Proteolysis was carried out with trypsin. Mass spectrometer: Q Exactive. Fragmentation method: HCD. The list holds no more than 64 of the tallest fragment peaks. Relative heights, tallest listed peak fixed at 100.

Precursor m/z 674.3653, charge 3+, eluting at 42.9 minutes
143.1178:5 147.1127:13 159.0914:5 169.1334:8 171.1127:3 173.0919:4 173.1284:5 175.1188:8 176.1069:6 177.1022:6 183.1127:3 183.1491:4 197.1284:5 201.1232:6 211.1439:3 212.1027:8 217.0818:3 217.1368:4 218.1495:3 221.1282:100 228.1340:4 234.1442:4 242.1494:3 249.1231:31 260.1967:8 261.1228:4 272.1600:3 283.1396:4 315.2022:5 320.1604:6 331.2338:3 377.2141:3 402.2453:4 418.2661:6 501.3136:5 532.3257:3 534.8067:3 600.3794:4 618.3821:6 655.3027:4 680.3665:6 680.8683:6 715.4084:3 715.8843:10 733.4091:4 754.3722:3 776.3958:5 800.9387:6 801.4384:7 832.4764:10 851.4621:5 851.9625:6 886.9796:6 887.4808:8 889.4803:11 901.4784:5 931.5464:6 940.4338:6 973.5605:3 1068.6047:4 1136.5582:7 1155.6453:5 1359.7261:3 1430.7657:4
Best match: TFATGIAGFSHVVDSLSAIK [50%]; TFATGIAGFSHVVDSISAIK [50%]
Leucine and isoleucine cannot be told apart here.
Neutral mass: 2020.074 Da
Fragment annotation (top candidate): 147.1127 = y1 | 260.1967 = y2 | 331.2338 = y3 | 418.2661 = y4 | 618.3821 = y6 | 733.4091 = y7 | 832.4764 = y8 | 931.5464 = y9 | 1068.6047 = y10 | 534.8067 = y10++ | 1155.6453 = y11 | 1359.7261 = y13 | 680.3665 = y13++ | 1430.7657 = y14 | 715.8843 = y14++ | 800.9387 = y16++ | 851.4621 = y17++ | 886.9796 = y18++ | 249.1231 = b2 | 320.1604 = b3 | 201.1232 = y4-NH3++ | 221.1282 = a2 | 143.1178 = int. GI-CO | 171.1127 = int. GI | 173.0919 = int. AT | 242.1494 = int. GIA | 272.1600 = int. TGI | 680.8683 = y13++ 13C | 801.4384 = y16++ 13C | 851.9625 = y17++ 13C | 887.4808 = y18++ 13C